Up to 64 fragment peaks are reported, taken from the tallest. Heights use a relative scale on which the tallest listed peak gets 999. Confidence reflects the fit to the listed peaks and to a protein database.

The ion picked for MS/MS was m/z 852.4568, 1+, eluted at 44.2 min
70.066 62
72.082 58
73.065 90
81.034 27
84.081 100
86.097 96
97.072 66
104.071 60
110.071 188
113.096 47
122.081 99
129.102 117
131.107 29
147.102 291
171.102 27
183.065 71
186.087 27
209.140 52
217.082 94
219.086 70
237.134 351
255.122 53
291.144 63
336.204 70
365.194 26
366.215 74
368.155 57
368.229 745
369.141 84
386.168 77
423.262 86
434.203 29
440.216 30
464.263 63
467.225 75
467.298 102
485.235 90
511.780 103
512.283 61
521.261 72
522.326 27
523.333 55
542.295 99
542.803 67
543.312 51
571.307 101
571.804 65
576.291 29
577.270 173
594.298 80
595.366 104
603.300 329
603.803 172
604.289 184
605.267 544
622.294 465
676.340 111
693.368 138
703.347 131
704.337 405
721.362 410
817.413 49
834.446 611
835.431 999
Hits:
1. QEQVHVL, about even
2. QEGAVHVL, about even
More than one sequence is compatible with the scan.
Marked peaks (top candidate):
  72.082 immonium V
  86.097 immonium L/I
  110.071 immonium H
  209.140 int. VH-CO
  237.134 int. VH
  336.204 int. VHV
  365.194 int. QVH
  368.229 y3
  386.168 b3
  464.263 int. QVHV
  467.225 b4-H2O
  467.298 y4
  485.235 b4
  594.298 a5
  604.289 b5-H2O
  605.267 b5-NH3
  622.294 b5
  693.368 a6
  703.347 b6-H2O
  704.337 b6-NH3
  721.362 b6
  834.446 precursor-H2O
  835.431 precursor-NH3

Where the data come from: This one is from Homo sapiens. The sample: strain: HMy2.C1R transfected with HLA-B*40:02; material: B lymphoblastoid cells; extract: HLA class I-bound peptides (W6/32 immunoaffinity, acid elution). The peptides were not produced by a protease digestion step. Acquired on Q Exactive with HCD.